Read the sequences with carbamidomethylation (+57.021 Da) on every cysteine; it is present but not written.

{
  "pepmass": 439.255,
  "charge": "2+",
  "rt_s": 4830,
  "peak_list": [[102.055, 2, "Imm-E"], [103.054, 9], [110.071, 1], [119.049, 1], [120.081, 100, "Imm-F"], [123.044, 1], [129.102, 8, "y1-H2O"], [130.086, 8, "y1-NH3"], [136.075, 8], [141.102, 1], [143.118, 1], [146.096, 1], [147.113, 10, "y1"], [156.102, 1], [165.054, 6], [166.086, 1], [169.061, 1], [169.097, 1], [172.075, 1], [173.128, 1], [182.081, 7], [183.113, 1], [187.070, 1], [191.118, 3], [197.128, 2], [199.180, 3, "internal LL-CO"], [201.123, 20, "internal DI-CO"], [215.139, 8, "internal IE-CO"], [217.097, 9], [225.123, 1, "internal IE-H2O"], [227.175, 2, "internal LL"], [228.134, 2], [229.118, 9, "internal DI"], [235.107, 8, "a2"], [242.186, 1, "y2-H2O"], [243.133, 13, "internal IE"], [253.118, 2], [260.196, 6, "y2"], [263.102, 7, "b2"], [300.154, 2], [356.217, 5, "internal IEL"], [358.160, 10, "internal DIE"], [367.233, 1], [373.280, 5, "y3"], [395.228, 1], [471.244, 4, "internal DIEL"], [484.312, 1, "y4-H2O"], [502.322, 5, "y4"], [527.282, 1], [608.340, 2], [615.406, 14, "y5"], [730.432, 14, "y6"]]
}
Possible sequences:
1. FDIELLK	0.99
Modifications: none
Chemical formula: C42H68N8O12
Monoisotopic mass: 876.4957 Da
Bonds covered: 6 of 6
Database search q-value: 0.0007
Neutral mass: 876.495 Da
Residues whose order the peaks leave open: none

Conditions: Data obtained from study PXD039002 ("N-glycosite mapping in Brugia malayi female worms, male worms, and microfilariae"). The biological source of the sample is Brugia malayi. Conditions of this sample: material: microfilariae; time: microfilariae; treatment: PNGase F deglycosylation in 18O water; extract: total tryptic peptides (no enrichment). enzyme=trypsin. Fragmentation was carried out by HCD, with Q Exactive as the instrument.